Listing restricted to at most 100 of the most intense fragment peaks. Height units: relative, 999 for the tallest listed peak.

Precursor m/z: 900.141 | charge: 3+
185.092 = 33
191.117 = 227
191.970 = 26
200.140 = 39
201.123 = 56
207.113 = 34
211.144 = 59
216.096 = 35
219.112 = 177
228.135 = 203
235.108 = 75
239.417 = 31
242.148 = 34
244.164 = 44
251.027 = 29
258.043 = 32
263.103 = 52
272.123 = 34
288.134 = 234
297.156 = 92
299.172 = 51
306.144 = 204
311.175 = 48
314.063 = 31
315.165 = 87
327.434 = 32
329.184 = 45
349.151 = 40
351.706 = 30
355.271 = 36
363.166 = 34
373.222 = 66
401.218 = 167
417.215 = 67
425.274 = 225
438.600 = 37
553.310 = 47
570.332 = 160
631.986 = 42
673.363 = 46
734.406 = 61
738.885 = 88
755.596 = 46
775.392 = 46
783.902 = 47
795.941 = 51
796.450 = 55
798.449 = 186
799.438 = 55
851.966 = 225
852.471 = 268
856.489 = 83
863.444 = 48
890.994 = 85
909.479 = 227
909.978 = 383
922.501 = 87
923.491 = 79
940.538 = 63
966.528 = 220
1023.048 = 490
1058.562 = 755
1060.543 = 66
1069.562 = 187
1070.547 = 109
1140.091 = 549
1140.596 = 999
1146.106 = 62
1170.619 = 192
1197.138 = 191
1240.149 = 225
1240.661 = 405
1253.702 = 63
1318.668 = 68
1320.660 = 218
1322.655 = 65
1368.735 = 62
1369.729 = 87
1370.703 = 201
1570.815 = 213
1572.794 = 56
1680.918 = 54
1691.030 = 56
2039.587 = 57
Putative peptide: AFSLYANIDILRPYFDVEPAQVR picked at isotope +1, probability 0.90
Mods: none | Formula: C126H189N31O35 | Monoisotopic mass: 2696.3962 Da | Explained intensity: 60% | Bond coverage: 12 of 22 | Taxon: Homo sapiens
Ions assigned:
ion	m/z
a2	191.117
b2	219.112
b3-18	288.134
internal PAQ	297.156
internal ANI	299.172
b3	306.144
internal YAN	349.151
b4-18	401.218
y5-17	553.310
y5	570.332
y12^2	738.885
y7	798.449
y14^2	851.966
y14^2 M+1	852.471
y15^2	909.479
y15^2 M+1	909.978
y17^2	1023.048
y18^2	1058.562
y9	1060.543
y19^2	1140.091
y19^2 M+1	1140.596
y21^2	1240.149
y21^2 M+1	1240.661
y11	1320.660

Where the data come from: Sample: Homo sapiens. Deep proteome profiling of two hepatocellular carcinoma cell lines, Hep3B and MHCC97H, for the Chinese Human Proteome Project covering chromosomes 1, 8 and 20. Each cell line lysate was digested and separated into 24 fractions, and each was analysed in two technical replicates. The peptide ions were fragmented by HCD.